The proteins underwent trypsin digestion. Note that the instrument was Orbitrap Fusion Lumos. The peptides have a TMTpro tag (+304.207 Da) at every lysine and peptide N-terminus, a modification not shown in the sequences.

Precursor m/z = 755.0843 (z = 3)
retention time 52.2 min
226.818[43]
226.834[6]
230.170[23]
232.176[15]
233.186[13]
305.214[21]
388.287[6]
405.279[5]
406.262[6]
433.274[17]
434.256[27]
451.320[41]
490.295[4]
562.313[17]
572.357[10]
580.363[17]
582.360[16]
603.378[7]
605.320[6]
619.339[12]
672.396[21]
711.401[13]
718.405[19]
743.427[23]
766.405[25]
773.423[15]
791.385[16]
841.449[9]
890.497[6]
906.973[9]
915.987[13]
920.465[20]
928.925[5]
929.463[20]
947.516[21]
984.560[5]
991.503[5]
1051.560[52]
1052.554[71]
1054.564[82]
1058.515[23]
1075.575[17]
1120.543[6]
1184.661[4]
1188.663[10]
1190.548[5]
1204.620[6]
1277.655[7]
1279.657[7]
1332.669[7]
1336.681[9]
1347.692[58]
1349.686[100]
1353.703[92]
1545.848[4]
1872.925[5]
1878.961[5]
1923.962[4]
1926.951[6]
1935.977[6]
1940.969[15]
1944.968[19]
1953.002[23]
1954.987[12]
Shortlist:
* QGLDSDAEKEMK	99%
Mods: only the fixed ones
Monoisotopic mass: 2262.2347 Da
Precursor error: -1.6 ppm
Share of listed intensity explained: 21%
Bonds covered: 10 of 11
Precursor neutral mass: 2262.231 Da
Order taken from the database: S5-D6
Fragment matches:
305.214: cleaved tag
405.279: a1+
433.274: b1+
451.320: y1+
490.295: b2+
572.357: y4++
582.360: y2+
603.378: b3+
672.396: y6++
711.401: y3+
718.405: b4+
773.423: y8++
841.449: b10++
906.973: b11++
915.987: y11++
920.465: b6+
991.503: b7+
1120.543: b8+
1545.848: y8+
Probably mixed in: EQGFYEK, charge 2, m/z 754.91; its peaks: b2+ 562.313, y2+ 580.363, b3+ 619.339, y3+ 743.427, b4+ 766.405, y4+ 890.497, b5+ 929.463, y5+ 947.516, b6+ 1058.515, y6+ 1075.575